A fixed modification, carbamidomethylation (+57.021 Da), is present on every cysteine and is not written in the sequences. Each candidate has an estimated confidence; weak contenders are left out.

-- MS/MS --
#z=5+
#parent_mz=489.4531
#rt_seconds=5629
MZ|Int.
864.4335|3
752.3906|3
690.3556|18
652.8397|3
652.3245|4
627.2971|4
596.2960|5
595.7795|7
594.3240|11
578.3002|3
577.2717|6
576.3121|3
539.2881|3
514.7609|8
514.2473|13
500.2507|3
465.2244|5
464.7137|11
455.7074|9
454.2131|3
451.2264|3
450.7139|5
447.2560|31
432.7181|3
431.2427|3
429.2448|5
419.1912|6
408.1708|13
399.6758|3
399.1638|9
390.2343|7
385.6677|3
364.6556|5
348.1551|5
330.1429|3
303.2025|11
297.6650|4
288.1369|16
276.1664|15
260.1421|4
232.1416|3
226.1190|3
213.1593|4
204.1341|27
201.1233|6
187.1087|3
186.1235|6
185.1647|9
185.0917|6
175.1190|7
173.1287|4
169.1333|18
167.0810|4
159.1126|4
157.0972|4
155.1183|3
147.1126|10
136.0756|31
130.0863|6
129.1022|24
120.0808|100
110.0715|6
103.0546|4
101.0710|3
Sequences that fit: {"M(ox)EKGEHSIVYLKPSYAFGSVGK": "very high"}
Chemical formula: C111H171N27O33S; Intensity explained: 71%; Bonds covered: 12 of 21; Source protein: Peptidyl-prolyl cis-trans isomerase FKBP4 (FKBP4, Q02790); Location: 211-232; Organism: Homo sapiens; Observed mass: 2442.229 Da
Peak labels: 110.07 -> immonium H, 120.08 -> immonium F, 129.10 -> y1-H2O, 130.09 -> y1-NH3, 136.08 -> immonium Y, 147.11 -> y1, 157.10 -> int(VG), 167.08 -> int(PS-H2O), 173.13 -> int(SI-CO), 185.09 -> int(PS), 185.16 -> int(IV-CO), 186.12 -> y2-H2O, 187.11 -> y2-NH3, 201.12 -> int(SI), 204.13 -> y2, 213.16 -> int(IV), 297.67 -> y6++, 303.20 -> y3, 330.14 -> int(PSY-H2O), 348.16 -> int(PSY), 364.66 -> b6++, 390.23 -> y4, 399.16 -> b7-H2O++, 408.17 -> b7++, 419.19 -> int(PSYA), 429.24 -> y5-H2O, 447.26 -> y5, 455.71 -> b8-H2O++, 464.71 -> b8++, 514.25 -> b9++, 576.31 -> y6-H2O, 594.32 -> y6, 595.78 -> b10++, 652.32 -> b11++

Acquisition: Sample origin: Homo sapiens. The sample: strain: primary erythroid progenitor (CFU-E) cells; material: whole cell lysate; clinical group: healthy donor; treatment: unstimulated, growth factor deprived; method: label-free LC-MS/MS, Q Exactive. Digested with trypsin. Acquired with HCD fragmentation.